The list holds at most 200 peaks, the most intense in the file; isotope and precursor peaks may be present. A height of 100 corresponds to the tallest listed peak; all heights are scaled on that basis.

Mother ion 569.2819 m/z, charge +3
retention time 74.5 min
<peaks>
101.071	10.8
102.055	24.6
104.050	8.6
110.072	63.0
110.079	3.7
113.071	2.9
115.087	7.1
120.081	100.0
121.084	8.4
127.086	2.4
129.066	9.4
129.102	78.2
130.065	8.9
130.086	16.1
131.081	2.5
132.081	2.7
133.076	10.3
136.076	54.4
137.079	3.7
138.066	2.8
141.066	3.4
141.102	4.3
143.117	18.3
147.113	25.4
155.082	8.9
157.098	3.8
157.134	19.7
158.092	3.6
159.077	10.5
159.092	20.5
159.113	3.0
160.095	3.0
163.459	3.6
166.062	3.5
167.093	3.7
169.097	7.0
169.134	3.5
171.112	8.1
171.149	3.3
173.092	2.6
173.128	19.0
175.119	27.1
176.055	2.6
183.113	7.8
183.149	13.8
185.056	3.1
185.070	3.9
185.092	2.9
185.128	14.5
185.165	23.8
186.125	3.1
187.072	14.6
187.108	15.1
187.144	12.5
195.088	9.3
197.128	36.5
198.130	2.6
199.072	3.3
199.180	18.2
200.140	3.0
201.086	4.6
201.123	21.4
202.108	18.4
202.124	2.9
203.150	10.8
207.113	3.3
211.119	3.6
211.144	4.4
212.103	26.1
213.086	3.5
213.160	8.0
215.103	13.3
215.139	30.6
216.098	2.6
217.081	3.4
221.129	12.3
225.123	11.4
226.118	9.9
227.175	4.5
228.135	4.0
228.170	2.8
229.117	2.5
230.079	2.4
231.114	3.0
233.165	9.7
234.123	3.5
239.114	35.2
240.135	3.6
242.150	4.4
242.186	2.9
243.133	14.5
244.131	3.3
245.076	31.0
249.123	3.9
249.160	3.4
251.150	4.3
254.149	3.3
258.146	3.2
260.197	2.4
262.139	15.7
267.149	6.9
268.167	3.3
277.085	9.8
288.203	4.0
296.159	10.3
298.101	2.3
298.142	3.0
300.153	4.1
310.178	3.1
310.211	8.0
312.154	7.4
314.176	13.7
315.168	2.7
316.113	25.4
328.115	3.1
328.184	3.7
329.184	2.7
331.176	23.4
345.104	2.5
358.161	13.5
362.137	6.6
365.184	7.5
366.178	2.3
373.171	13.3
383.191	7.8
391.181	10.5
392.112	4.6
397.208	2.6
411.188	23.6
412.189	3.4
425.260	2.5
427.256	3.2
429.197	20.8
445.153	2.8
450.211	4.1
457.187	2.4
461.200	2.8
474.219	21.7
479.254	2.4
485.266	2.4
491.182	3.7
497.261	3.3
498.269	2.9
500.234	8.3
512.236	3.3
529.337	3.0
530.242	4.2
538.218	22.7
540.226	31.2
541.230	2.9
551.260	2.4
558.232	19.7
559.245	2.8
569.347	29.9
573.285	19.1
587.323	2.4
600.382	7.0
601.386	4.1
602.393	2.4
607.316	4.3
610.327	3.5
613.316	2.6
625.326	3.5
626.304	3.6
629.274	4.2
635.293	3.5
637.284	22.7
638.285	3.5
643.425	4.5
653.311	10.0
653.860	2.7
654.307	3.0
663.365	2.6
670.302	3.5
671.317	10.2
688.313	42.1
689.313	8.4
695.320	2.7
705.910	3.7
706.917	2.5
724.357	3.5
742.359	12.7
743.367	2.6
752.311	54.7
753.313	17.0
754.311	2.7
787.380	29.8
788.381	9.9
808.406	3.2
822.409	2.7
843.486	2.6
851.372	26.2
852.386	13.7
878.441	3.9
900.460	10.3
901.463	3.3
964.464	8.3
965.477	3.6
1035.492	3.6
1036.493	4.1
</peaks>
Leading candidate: ELADEIALVDVM[+15.9949]EDK - 90%
Calculated monoisotopic mass: 1704.8128 Da | Cleavages seen: 12 of 14 | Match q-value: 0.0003 | Observed mass: 1704.824 Da | Order not fixed by the main ion series: E1-L2, A3-D4
Annotated peaks:
  102.055 a1
  129.102 y1-H2O
  130.086 y1-NH3
  147.113 y1
  215.139 a2
  225.123 b2-H2O
  243.133 b2
  244.131 y2-H2O
  262.139 y2
  296.159 b3-H2O
  298.101 internal-ADE-H2O
  300.153 internal-LAD
  316.113 internal-ADE
  328.184 internal-LVD
  358.161 internal-DEI
  362.137 internal-DVM[+15.9949]
  373.171 y3-H2O
  391.181 y3
  392.112 internal-M[+15.9949]ED
  411.188 b4-H2O
  412.189 b4-H2O iso1
  427.256 internal-EIAL
  429.197 b4
  474.219 y8-NH3++
  491.182 internal-DVM[+15.9949]E
  530.242 a5
  538.218 y4
  540.226 b5-H2O
  541.230 b5-H2O iso1
  558.232 b5
  573.285 y5-CH4SO
  637.284 y5
  638.285 y5 iso1
  653.311 b6-H2O
  671.317 b6
  688.313 y12-NH3++
  724.357 b7-H2O
  742.359 b7
  743.367 b7 iso1
  752.311 y6
  753.313 y6 iso1
  754.311 y6 iso2
  787.380 y7-CH4SO
  788.381 y7-CH4SO iso1
  851.372 y7
  900.460 y8-CH4SO
  901.463 y8-CH4SO iso1
  964.464 y8
  1035.492 y9
  1036.493 y9 iso1

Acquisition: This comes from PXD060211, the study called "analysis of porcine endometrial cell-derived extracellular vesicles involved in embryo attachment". Sample: Sus scrofa domesticus. Sample conditions: strain: primary endometrial cells; material: extracellular vesicles from cell culture medium; medium: DMEM without fetal bovine serum. The peptides result from digestion with trypsin. Measured on Q Exactive.